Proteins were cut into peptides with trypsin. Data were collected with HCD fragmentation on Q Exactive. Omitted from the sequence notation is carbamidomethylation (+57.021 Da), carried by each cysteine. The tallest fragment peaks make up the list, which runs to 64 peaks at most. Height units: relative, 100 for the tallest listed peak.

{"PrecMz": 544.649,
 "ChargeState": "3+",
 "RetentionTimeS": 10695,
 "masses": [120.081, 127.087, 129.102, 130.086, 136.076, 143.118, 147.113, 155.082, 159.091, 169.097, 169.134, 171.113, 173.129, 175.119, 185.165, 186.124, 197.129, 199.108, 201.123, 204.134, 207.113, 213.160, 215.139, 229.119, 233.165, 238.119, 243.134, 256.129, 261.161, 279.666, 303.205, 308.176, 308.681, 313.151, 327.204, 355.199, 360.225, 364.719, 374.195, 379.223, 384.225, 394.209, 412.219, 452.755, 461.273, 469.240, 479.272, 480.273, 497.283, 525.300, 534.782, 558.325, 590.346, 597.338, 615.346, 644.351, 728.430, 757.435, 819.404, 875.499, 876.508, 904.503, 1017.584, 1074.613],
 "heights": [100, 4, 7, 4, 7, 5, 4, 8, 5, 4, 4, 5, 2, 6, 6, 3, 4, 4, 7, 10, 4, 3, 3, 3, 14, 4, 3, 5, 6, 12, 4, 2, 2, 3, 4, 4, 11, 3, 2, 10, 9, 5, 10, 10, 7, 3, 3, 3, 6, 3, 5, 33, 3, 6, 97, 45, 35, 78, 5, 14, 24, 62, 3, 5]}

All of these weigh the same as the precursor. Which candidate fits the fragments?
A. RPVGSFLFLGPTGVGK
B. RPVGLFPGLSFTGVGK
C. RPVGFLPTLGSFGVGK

A

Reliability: 0.99
Assignments: 120.081: immonium F, 615.346: y7, 757.435: b7, 904.503: b8, 644.351: b6, 728.430: y8, 558.325: y6, 876.508: a8, 875.499: y9, 233.165: int(FL-28), 279.666: y6^2, 360.225: y4, 379.223: b7^2, 452.755: b8^2, 204.134: y2, 412.219: int(PTGVG), 155.082: int(GP), 129.102: y1-18, 461.273: y5, 261.161: int(FL), 497.283: b5, 597.338: y7-18, 171.113: int(LG), 143.118: int(LG-28), 256.129: int(GPT), 1074.613: b10, 169.134: int(PV-28), 127.087: int(GP-28), 147.113: y1, 303.205: y3, 197.129: int(PV), 355.199: int(PTGV), 130.086: y1-17, 238.119: int(GPT-18), 199.108: int(PT), 479.272: b5-18, 1017.584: b9, 364.719: y8^2, 313.151: int(GPTG), 186.124: y2-18, 308.176: y7^2